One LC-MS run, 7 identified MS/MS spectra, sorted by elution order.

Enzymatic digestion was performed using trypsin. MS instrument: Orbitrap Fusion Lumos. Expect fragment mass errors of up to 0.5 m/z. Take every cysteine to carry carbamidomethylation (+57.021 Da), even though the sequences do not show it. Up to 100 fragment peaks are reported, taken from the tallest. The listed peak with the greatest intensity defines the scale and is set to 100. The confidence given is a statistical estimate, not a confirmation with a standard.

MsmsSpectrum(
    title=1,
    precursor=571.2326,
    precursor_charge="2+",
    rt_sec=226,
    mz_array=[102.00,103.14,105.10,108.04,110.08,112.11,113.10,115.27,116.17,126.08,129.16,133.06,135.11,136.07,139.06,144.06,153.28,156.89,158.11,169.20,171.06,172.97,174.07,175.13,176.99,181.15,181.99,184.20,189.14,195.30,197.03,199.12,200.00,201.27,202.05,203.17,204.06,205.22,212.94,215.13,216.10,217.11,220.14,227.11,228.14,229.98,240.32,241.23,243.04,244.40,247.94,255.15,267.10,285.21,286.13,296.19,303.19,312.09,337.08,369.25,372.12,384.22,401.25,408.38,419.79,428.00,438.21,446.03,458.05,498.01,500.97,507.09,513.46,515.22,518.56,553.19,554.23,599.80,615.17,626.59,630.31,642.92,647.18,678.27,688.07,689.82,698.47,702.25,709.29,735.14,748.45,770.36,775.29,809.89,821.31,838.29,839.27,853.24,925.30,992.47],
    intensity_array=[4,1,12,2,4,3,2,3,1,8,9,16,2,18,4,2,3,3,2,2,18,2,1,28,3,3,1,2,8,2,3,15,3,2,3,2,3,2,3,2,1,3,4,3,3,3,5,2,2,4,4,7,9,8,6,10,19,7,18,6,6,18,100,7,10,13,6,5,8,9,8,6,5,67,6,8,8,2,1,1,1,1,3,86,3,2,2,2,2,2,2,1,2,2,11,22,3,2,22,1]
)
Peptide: ESSCYNPER (high, 99%)
Mods: only the fixed ones
Matched intensity: 52%
Cleavages seen: 6 of 8
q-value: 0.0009
Observed mass: 1140.451 Da
Explained peaks:
401.25 → y3
678.27 → y5
515.22 → y4
175.13 → y1
838.29 → y6 or b7
925.30 → y7
136.07 → imm(Y)
384.22 → y3-NH3
199.12 → b2-H2O
821.31 → y6-NH3 or b7-NH3
419.79 → y6++
189.14 → a2
446.03 → b4-H2O
102.00 → a1
217.11 → b2

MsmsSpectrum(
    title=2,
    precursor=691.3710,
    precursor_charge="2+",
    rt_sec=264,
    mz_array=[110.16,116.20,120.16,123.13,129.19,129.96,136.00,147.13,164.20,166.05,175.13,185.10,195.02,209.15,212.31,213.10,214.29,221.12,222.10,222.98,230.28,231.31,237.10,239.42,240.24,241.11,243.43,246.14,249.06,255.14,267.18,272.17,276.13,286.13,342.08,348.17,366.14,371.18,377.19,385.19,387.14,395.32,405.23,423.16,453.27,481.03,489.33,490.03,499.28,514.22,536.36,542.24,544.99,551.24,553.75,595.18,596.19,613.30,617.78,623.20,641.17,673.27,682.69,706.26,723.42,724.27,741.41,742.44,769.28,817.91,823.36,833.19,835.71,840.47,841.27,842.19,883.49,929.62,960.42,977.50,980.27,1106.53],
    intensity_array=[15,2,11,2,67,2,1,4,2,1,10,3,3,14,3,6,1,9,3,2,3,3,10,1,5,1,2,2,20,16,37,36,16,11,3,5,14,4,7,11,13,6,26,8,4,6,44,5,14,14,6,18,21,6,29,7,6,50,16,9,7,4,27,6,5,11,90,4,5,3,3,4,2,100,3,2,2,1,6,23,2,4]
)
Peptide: FKEHVQNNLPR (high, 99%)
Mods: none
Matched intensity: 63%
Cleavages seen: 10 of 10
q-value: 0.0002
Observed mass: 1380.727 Da
Explained peaks:
840.47 → y7
741.41 → y6
613.30 → y5
489.33 → y8++
272.17 → y2
553.75 → y9++
405.23 → b3
977.50 → y8
544.99 → y9-H2O++
542.24 → b4
255.14 → y2-NH3
617.78 → y10++
276.13 → b2
110.16 → imm(H)
514.22 → a4
499.28 → y4
387.14 → b3-H2O
385.19 → y3
724.27 → y6-NH3
175.13 → y1
641.17 → b5
377.19 → a3
960.42 → y8-NH3
723.42 → y6-H2O
769.28 → b6
742.44 → y6 13C
1106.53 → y9
371.18 → y6++
823.36 → y7-NH3
883.49 → b7

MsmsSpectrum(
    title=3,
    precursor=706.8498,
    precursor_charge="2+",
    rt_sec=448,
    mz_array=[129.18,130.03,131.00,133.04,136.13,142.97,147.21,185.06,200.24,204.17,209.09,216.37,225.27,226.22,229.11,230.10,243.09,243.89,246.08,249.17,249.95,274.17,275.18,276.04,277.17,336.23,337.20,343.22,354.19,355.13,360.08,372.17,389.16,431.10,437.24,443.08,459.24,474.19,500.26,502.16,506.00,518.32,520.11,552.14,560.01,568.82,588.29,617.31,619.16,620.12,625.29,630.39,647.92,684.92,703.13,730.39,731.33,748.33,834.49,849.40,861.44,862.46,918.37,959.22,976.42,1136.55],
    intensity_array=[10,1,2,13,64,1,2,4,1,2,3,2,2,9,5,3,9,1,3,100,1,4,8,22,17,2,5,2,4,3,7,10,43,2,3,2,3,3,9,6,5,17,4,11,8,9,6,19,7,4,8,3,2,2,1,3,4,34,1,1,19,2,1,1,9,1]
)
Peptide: YICDLMVENKK (high, 99%)
Mods: only the fixed ones
Matched intensity: 53%
Cleavages seen: 8 of 10
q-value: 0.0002
Observed mass: 1411.685 Da
Explained peaks:
249.17 → a2
389.16 → y3
748.33 → y6
617.31 → y5
861.44 → y7
518.32 → y4
552.14 → b4
372.17 → y3-NH3
129.18 → y1-H2O or y2-H2O++
976.42 → y8
568.82 → y9++
500.26 → y4-H2O
275.18 → y2
731.33 → y6-NH3
730.39 → y6-H2O
437.24 → b3
862.46 → y7 13C

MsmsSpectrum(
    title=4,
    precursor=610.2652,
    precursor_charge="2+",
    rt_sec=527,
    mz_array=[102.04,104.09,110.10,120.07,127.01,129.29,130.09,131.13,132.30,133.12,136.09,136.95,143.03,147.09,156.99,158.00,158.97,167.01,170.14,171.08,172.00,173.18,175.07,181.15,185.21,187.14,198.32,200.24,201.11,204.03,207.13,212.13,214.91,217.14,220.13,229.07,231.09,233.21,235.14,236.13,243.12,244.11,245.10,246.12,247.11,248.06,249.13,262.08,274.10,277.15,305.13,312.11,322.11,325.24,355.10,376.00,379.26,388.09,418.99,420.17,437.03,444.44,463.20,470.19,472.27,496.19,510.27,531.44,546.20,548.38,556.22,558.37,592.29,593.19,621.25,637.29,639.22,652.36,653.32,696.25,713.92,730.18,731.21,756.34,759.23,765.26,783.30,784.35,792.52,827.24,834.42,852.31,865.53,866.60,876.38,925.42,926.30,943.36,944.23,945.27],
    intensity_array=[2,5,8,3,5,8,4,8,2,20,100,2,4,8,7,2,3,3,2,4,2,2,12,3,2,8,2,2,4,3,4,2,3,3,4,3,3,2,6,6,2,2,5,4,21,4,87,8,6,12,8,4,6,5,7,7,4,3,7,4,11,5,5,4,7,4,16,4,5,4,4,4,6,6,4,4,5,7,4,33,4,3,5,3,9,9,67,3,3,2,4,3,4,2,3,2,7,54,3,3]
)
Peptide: YLCSGEGMFR (high, 99%)
Mods: only the fixed ones
Matched intensity: 43%
Cleavages seen: 7 of 9
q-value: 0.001
Observed mass: 1218.516 Da
Explained peaks:
249.13 → a2
783.30 → y7
943.36 → y8
696.25 → y6
510.27 → y4
175.07 → y1
277.15 → b2
437.03 → b3
765.26 → y7-H2O
305.13 → y2-NH3
926.30 → y8-NH3
322.11 → y2
639.22 → y5
104.09 → imm(M)
496.19 → a4
621.25 → y5-H2O
944.23 → y8 13C
120.07 → imm(F)
784.35 → y7 13C

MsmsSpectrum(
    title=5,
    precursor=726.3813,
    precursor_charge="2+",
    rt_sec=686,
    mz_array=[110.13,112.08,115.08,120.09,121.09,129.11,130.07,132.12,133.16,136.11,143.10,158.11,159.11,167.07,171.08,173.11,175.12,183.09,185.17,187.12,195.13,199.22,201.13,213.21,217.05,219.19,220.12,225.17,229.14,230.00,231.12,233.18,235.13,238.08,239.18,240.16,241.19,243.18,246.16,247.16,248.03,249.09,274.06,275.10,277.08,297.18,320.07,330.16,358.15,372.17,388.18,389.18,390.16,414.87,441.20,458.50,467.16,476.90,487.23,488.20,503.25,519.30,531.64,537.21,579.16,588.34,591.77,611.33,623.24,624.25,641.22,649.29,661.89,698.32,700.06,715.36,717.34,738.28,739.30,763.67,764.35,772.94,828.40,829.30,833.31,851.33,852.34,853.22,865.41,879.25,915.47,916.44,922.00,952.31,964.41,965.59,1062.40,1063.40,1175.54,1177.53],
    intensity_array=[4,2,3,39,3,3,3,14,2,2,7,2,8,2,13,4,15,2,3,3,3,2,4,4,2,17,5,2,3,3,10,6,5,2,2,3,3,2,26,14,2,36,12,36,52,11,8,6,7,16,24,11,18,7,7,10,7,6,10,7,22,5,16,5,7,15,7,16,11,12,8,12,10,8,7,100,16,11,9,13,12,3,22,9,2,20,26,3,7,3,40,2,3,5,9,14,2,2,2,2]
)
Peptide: EFLFSLPDKEAR (high, 99%)
Mods: none
Matched intensity: 46%
Cleavages seen: 9 of 11
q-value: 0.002
Observed mass: 1450.748 Da
Explained peaks:
715.36 → y6
277.08 → b2
915.47 → y8
120.09 → imm(F)
249.09 → a2
246.16 → y2
503.25 → y4
828.40 → y7
390.16 → b3
717.34 → precursor-H2O++
372.17 → b3-H2O
175.12 → y1
588.34 → y10++
624.25 → b5
661.89 → y11++
458.50 → y8++
829.30 → y7 13C
698.32 → y6-NH3
537.21 → b4
519.30 → b4-H2O
229.14 → y2-NH3
1175.54 → y10
158.11 → y1-NH3
916.44 → y8 13C

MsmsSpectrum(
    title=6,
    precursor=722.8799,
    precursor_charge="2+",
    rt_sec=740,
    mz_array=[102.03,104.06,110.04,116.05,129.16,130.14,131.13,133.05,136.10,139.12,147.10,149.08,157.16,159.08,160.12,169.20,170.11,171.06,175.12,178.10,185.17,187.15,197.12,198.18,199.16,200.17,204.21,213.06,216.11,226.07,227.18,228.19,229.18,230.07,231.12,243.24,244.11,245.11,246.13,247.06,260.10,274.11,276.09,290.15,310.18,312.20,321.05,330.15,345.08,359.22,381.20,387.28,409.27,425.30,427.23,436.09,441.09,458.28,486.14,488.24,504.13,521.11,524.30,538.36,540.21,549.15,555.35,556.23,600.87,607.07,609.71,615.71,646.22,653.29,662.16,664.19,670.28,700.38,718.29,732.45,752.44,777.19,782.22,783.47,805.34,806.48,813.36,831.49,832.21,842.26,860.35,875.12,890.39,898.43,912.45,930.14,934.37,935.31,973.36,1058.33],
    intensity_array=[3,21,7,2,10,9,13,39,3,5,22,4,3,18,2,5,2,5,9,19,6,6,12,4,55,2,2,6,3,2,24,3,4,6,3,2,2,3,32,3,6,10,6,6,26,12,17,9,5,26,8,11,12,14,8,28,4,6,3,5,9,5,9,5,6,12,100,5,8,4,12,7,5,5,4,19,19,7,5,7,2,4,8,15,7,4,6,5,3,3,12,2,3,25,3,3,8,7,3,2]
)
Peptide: LLCCDIDPVLVK (high, 99%)
Mods: only the fixed ones
Matched intensity: 39%
Cleavages seen: 9 of 11
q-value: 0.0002
Observed mass: 1443.745 Da
Explained peaks:
555.35 → y5
199.16 → a2
246.13 → y2
359.22 → y3 or a3
898.43 → y8
227.18 → b2
147.10 → y1
670.28 → y6
783.47 → y7
609.71 → y10++
387.28 → b3
129.16 → y1-H2O
600.87 → y10-H2O++
458.28 → y4
538.36 → y5-NH3
556.23 → y5 13C
229.18 → y2-NH3
662.16 → b5
890.39 → b7

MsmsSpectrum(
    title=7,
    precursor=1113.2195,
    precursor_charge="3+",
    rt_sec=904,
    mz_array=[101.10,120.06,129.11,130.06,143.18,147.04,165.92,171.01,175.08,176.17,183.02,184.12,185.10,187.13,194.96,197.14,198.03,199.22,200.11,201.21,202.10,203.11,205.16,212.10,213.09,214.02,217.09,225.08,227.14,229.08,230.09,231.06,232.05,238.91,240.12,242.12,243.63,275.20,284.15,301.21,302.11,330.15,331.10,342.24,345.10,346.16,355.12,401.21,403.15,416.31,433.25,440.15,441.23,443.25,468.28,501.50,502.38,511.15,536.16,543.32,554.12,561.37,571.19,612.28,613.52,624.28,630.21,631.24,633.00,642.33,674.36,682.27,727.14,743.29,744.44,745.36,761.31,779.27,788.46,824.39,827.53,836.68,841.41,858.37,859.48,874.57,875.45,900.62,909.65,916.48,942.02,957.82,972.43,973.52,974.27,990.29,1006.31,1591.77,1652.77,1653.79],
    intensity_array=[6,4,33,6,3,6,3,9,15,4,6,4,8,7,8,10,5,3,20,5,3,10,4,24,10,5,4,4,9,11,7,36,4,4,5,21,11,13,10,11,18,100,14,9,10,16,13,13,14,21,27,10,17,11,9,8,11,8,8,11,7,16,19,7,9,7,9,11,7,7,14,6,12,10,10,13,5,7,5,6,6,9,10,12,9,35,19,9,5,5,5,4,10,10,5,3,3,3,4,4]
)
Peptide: DDVAQTDLLQIDPNFGSKEDFDSLLQSAKK (high, 99%)
Mods: none
Matched intensity: 44%
Cleavages seen: 16 of 29
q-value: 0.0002
Observed mass: 3336.637 Da
Explained peaks:
330.15 → b3
231.06 → b2
874.57 → y8
129.11 → y1-H2O
433.25 → y4
416.31 → y4-NH3
875.45 → y8 13C
302.11 → a3
561.37 → y5
346.16 → y3
674.36 → y6
401.21 → b4
275.20 → y2
745.36 → b7
858.37 → b8
543.32 → y5-H2O
203.11 → a2
841.41 → b8-NH3
630.21 → b6
900.62 → y16++
511.15 → b5-H2O
612.28 → b6-H2O
147.04 → y1
1653.79 → y15 13C
1652.77 → y15
217.09 → y4++
120.06 → imm(F)
1006.31 → y18++